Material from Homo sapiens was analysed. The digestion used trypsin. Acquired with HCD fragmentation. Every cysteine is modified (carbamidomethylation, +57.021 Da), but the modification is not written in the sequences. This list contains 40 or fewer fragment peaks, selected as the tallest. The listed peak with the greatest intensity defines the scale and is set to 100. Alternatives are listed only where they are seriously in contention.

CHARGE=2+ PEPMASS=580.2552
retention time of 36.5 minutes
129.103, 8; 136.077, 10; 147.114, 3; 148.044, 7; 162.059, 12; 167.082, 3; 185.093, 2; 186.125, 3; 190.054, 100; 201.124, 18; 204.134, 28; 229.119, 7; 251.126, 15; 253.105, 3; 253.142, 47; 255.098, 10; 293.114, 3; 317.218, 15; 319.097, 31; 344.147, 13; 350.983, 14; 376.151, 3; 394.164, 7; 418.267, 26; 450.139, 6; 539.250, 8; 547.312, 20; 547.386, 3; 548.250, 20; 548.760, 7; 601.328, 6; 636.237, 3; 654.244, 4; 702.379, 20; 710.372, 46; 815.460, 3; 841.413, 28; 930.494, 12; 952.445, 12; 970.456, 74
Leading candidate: (+42.01)-M(+15.99)EMYETLGK
Reliability: very strong
Close rivals: none in contention
Chemical formula: C49H78N10O18S2; Monoisotopic mass: 1158.4937 Da; Bonds covered: 8 of 8; Taxon: Homo sapiens; Measured neutral mass: 1158.496 Da; Residues the ladder does not order: none
Assignments: b1 = 190.054 | y8 = 970.456 | y6 = 710.372 | b2 = 319.097 | y2 = 204.134 | y7 = 841.413 | y4 = 418.267 | y5 = 547.312 | y4-NH3++ = 201.124 | y3 = 317.218 | a1 = 162.059 | y8-H2O = 952.445 | b2-CH4SO = 255.098 | immonium Y = 136.077 | y1-H2O = 129.103 | internal YET = 394.164 | b3 = 450.139 | internal YE = 293.114 | y1 = 147.114 | y2-H2O = 186.125 | internal YET-H2O = 376.151